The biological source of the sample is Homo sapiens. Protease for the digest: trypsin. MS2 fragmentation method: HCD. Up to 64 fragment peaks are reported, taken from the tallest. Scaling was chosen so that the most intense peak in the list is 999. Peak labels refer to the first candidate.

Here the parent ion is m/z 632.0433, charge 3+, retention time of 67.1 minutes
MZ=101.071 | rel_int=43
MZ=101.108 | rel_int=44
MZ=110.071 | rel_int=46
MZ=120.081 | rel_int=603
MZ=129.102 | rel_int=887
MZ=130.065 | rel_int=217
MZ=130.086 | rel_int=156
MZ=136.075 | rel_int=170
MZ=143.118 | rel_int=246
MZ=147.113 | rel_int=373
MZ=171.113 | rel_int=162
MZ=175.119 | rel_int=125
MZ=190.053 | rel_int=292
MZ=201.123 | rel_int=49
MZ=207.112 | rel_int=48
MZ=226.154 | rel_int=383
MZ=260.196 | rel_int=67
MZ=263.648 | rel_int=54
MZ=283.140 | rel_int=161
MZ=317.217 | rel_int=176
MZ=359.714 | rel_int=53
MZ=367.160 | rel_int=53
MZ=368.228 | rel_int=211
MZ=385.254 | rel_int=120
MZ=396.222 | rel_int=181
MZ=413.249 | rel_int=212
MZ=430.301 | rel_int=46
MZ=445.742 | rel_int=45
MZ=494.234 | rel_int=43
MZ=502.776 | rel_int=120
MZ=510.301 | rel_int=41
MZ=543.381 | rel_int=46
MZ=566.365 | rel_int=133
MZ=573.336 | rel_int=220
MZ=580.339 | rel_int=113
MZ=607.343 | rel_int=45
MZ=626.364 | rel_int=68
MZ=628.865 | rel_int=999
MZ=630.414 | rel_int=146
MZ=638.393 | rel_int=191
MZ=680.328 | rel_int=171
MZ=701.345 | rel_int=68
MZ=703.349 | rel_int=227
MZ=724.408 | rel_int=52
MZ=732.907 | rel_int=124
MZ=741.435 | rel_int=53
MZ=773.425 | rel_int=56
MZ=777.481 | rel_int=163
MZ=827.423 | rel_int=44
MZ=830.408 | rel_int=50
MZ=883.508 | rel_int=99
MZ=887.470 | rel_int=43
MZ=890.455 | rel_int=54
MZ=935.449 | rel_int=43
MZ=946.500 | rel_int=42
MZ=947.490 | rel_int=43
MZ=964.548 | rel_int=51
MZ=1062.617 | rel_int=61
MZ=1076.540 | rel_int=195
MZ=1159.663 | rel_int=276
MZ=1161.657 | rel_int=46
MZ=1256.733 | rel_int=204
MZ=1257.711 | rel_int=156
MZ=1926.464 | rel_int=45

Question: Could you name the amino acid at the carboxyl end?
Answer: K, lysine.

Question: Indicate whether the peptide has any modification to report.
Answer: None.

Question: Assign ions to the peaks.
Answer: 147.11: y1 +K; 260.20: y2 +L; 317.22: y3 +G; 430.30: y4 +I; 543.38: y5 +L; 630.41: y6 +S; 777.48: y7 +F; 1062.62: y10 +GDL; 1159.66: y11 +P; 580.34: y11²⁺; 1256.73: y12 +P; 628.87: y12²⁺; 741.44: y14²⁺ +PK; 883.51: y17²⁺ +GNL; 413.25: b4; 510.30: b5 +P; 638.39: b6 +K; 368.23: b7²⁺ +P; 502.78: b10²⁺ +PGD; 732.91: b14²⁺; 129.10: y1-H2O; 130.09: y1-NH3; 283.14: b3-NH3; 396.22: b4-NH3; 359.71: b7-NH3²⁺; 724.41: b14-NH3²⁺; 101.11: a1; 385.25: a4; 626.36: prec-NH3³⁺; 143.12: int IG-CO; 171.11: int IG; 201.12: int SL; 226.15: int PK; 367.16: int PPGD; 120.08: imm. F

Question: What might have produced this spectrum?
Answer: KGNLPKPPGDLFSLIGLK [0.99]

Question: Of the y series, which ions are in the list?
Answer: y1, y2, y3, y4, y5, y6, y7, y10, y11, y12, y14 and y17.